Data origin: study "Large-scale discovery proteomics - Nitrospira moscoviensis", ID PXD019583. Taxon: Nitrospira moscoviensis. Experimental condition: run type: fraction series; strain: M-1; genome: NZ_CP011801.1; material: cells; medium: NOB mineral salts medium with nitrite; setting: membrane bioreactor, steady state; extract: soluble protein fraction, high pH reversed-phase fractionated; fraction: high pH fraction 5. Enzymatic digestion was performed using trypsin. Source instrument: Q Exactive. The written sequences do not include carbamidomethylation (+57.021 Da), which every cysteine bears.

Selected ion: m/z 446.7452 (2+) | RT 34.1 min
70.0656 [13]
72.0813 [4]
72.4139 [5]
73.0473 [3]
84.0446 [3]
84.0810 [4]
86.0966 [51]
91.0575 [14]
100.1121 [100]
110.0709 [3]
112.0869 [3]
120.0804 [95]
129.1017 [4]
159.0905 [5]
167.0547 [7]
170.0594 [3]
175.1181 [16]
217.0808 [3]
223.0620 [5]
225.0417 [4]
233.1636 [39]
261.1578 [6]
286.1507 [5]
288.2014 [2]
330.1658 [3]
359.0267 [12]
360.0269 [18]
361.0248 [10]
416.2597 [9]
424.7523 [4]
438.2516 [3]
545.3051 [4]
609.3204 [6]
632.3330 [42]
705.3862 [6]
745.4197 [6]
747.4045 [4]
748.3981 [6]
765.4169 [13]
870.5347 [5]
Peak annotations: 84.0446 (imm E-H2O) | 86.0966 (imm L/I) | 112.0869 (imm R-NH3) | 120.0804 (imm F) | 175.1181 (y1) | 217.0808 (internal-SE) | 233.1636 (a2) | 261.1578 (b2) | 286.1507 (y2-NH3) | 330.1658 (internal-LSE) | 416.2597 (y3) | 545.3051 (y4) | 632.3330 (y5) | 745.4197 (y6)
Rank 1: FLSEIQR
Posterior probability: 99%
Elemental formula: C40H65N11O12 | Calculated monoisotopic mass: 891.4814 Da | Precursor mass error: -6.2 ppm | Intensity explained: 52% | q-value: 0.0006 | Source protein: Methyltransferase type 11 domain-containing protein (NITMOv2_3505, A0A0K2GH13) | Position in protein: 99-105 | Protein's organism: Nitrospira moscoviensis | Residues the ladder does not order: I5-Q6